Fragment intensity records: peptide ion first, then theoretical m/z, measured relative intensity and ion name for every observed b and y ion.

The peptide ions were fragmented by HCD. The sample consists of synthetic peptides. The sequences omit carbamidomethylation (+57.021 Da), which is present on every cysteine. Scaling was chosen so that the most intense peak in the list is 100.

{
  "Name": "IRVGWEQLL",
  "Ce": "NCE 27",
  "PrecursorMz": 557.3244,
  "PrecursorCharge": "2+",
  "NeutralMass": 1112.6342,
  "peaks": {"132.1019": [13, "y1"], "245.1860": [21, "y2"], "270.1924": [9, "b2"], "306.6844": [2, "b5^2"], "369.2609": [2, "b3"], "371.2057": [11, "b6^2"], "373.2445": [2, "y3"], "426.2823": [3, "b4"], "435.2350": [29, "b7^2"], "491.7771": [11, "b8^2"], "612.3616": [17, "b5"], "741.4042": [33, "b6"], "844.4564": [1, "y7"], "869.4628": [100, "b7"], "982.5469": [22, "b8"], "1000.5574": [2, "y8"]}
}

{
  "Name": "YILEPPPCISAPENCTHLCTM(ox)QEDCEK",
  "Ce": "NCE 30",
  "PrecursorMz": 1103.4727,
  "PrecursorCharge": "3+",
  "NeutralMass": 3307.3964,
  "peaks": {"147.1128": [3, "y1"], "276.1554": [3, "y2"], "277.1547": [100, "b2"], "390.2387": [34, "b3"], "436.1860": [20, "y3"], "519.2813": [14, "b4"], "551.2130": [11, "y4"], "616.3341": [2, "b5"], "680.2556": [5, "y5"], "733.7891": [4, "y11^2"], "808.3141": [7, "y6"], "921.3497": [5, "y14^2"], "955.3495": [4, "y7"], "1034.3973": [17, "y16^2"], "1056.3972": [7, "y8"], "1069.9159": [4, "y17^2"], "1113.4320": [11, "y18^2"], "1169.9740": [4, "y19^2"], "1216.4279": [11, "y9"], "1249.9893": [3, "y20^2"], "1298.5156": [20, "y21^2"], "1329.5120": [7, "y10"], "1347.0421": [22, "y22^2"], "1395.5685": [43, "y23^2"], "1466.5709": [4, "y11"]}
}

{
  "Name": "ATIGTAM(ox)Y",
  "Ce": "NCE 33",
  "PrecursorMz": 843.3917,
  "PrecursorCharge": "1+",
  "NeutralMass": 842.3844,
  "peaks": {"173.0921": [14, "b2"], "182.0812": [3, "y1"], "286.1761": [2, "b3"], "329.1166": [100, "y2"], "343.1976": [15, "b4"], "400.1537": [32, "y3"], "444.2453": [9, "b5"], "501.2014": [8, "y4"], "515.2824": [9, "b6"], "558.2228": [7, "y5"], "662.3178": [2, "b7"], "671.3069": [15, "y6"]}
}